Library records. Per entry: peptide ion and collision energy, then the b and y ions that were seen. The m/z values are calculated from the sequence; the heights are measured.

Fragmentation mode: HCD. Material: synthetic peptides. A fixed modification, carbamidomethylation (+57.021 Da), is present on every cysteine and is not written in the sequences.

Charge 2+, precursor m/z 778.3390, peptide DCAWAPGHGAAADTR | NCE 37
[
175.119   6 <y1>
276.065   27 <b2>
276.167   100 <y2>
347.102   44 <b3>
391.194   2 <y3>
399.696   11 <y8 2+>
428.207   3 <y9 2+>
462.231   2 <y4>
476.733   10 <y10 2+>
512.252   4 <y11 2+>
533.181   7 <b4>
533.268   4 <y5>
604.218   8 <b5>
604.305   4 <y6>
661.326   22 <y7>
798.385   6 <y8>
855.407   10 <y9>
952.460   80 <y10>
1023.497   22 <y11>
1209.576   7 <y12>
1280.613   2 <y13>
]

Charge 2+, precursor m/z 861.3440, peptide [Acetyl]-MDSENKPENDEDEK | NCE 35
[
147.113   20 <y1>
276.155   32 <y2>
376.117   27 <b3>
391.182   15 <y3>
505.160   9 <b4>
520.225   16 <y4>
552.246   2 <y9 2+>
619.203   2 <b5>
635.252   10 <y5>
673.789   3 <y11 2+>
749.295   15 <y6>
878.337   6 <y7>
973.393   3 <b8>
975.390   100 <y8>
1103.485   11 <y9>
1202.463   3 <b10>
1217.528   6 <y10>
1446.533   4 <b12>
]

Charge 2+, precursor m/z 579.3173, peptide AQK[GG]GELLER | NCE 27
[
175.119   9 <y1>
200.103   28 <b2>
304.162   10 <y2>
417.246   12 <y3>
442.241   37 <b3>
479.769   44 <y7 2+>
499.262   2 <b4>
530.330   14 <y4>
543.799   11 <y8 2+>
628.305   3 <b5>
659.372   9 <y5>
716.394   100 <y6>
741.389   4 <b6>
854.473   4 <b7>
958.532   84 <y7>
983.516   3 <b8>
]

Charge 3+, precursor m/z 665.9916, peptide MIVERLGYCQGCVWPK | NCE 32
[
147.113   37 <y1>
244.166   100 <y2>
245.132   33 <b2>
430.245   24 <y3>
473.243   3 <b4>
629.344   6 <b5>
746.365   15 <y6>
762.366   11 <y12 2+>
799.449   6 <b7>
826.887   19 <y13 2+>
874.424   6 <y7>
876.421   92 <y14 2+>
876.905   95 <b14 2+>
932.964   23 <y15 2+>
962.513   5 <b8>
1034.455   6 <y8>
1122.543   3 <b9>
]